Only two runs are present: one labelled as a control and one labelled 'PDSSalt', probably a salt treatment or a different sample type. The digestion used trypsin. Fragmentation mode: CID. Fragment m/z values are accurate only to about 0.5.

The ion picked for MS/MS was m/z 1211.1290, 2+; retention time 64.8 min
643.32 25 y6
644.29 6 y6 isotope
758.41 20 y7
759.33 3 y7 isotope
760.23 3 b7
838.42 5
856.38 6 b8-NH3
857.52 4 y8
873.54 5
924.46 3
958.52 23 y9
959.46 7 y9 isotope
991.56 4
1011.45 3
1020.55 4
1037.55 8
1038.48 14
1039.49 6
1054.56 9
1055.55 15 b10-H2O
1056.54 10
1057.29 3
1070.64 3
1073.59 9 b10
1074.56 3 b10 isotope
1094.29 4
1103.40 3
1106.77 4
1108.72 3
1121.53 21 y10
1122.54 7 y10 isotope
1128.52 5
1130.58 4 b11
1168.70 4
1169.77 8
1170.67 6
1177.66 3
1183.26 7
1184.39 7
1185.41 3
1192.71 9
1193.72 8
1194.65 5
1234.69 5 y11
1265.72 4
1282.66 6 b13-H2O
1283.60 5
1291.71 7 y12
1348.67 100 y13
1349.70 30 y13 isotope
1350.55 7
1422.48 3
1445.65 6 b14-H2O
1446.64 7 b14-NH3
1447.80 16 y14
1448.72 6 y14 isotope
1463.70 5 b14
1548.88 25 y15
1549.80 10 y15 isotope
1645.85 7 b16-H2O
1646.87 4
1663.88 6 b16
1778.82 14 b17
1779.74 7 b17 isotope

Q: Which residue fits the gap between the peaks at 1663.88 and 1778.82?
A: The interval measures 114.94 and matches aspartate (D), residue mass 115.03.

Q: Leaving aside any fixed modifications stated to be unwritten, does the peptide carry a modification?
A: The answer is no.

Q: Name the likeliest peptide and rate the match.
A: LSTNENTLTVGGLYTVDPQTAVK, 99%